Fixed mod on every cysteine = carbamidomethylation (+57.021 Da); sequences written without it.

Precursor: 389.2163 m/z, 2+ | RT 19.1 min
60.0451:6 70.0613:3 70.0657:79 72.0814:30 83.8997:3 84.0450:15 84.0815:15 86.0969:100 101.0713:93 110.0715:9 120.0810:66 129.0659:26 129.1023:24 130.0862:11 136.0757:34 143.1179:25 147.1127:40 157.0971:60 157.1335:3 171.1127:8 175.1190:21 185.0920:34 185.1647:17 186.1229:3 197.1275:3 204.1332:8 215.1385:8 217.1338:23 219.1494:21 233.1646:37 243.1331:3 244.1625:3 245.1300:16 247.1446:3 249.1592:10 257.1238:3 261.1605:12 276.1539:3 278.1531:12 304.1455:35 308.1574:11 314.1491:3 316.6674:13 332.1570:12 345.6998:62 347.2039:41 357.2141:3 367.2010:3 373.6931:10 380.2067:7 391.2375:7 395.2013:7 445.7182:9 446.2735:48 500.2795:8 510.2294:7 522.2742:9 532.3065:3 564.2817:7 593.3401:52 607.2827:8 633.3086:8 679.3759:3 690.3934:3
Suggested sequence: SPFVTAR, probability 0.98
PTMs: none | Formula: C35H56N10O10 | Theoretical neutral mass: 776.4181 Da | Mass error: -0.1 ppm | Bonds covered: 5 of 6 | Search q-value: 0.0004 | Order not shown by the fragments: T5-A6
Matched peaks: a1 (60.0451), Imm-P (70.0657), Imm-V (72.0814), Imm-F (120.0810), a2 (157.0971), y1 (175.1190), b2 (185.0920), PF-CO internal (217.1338), FV-CO internal (219.1494), PF internal (245.1300), FV internal (247.1446), b3-H2O (314.1491), b3 (332.1570), y6^2 (345.6998), y3 (347.2039), p-H2O^2 (380.2067), y4 (446.2735), y5 (593.3401), y6 (690.3934)

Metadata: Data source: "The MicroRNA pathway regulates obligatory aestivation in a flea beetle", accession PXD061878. Source species: Psylliodes chrysocephalus. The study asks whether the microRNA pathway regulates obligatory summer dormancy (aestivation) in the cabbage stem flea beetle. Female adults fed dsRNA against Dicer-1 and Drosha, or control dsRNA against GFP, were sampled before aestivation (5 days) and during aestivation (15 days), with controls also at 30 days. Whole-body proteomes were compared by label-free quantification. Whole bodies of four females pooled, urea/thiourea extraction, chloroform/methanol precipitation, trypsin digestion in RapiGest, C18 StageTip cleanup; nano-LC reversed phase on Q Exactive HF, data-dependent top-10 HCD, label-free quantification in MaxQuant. Sample conditions: material: whole body, adult females (pool of 4). Peptides were generated by digestion with trypsin. Precursor fragmentation: HCD.